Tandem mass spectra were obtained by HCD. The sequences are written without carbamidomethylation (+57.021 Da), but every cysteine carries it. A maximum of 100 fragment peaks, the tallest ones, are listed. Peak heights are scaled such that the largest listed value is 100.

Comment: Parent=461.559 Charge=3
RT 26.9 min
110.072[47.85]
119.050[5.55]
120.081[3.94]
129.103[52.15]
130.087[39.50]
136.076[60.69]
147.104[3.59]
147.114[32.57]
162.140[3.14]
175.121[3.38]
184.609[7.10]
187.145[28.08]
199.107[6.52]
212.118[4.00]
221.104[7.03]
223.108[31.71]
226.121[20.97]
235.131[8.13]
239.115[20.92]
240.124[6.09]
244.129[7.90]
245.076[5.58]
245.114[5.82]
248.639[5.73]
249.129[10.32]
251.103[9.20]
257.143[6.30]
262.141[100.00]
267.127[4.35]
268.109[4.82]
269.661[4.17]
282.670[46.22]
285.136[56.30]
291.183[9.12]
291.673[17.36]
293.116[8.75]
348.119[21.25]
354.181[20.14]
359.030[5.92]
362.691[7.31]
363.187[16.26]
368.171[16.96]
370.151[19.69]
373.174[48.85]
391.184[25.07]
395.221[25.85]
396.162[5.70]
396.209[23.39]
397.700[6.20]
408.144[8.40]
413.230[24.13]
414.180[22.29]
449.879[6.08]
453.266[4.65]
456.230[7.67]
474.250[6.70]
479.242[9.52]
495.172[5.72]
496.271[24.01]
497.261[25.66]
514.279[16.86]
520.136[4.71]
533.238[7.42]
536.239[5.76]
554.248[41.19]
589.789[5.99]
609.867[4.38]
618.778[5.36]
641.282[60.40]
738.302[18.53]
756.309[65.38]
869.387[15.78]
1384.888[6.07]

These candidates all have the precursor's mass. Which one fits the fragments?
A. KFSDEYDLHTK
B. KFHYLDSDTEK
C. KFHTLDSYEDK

C. Matched b and y ion counts: 3 for A, 4 for B and 10 for C.

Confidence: confident
Fragment ions: y1 +K at 147.114, y2 +D at 262.141, y3 +E at 391.184, y4 +Y at 554.248, y5 +S at 641.282, y6 +D at 756.309, y7 +L at 869.387, b3 +KFH at 413.230, b4 +T at 514.279, b10^2 at 618.778, y1-H2O at 129.103, y1-NH3 at 130.087, y2-H2O at 244.129, y2-NH3 at 245.114, y3-H2O at 373.174, y4-H2O at 536.239, y6-H2O at 738.302, b3-H2O at 395.221, b3-NH3 at 396.209, b4-H2O at 496.271, b4-H2O^2 at 248.639, b4-NH3^2 at 249.129, b6-H2O^2 at 362.691, b6-NH3^2 at 363.187, int. HT-H2O at 221.104, int. SY-CO at 223.108, int. HT at 239.115, int. ED at 245.076, int. SY at 251.103, int. FH-CO at 257.143, int. FH at 285.136, int. YE at 293.116, int. YED at 408.144, int. DSYE at 495.172, H immonium at 110.072, F immonium at 120.081, Y immonium at 136.076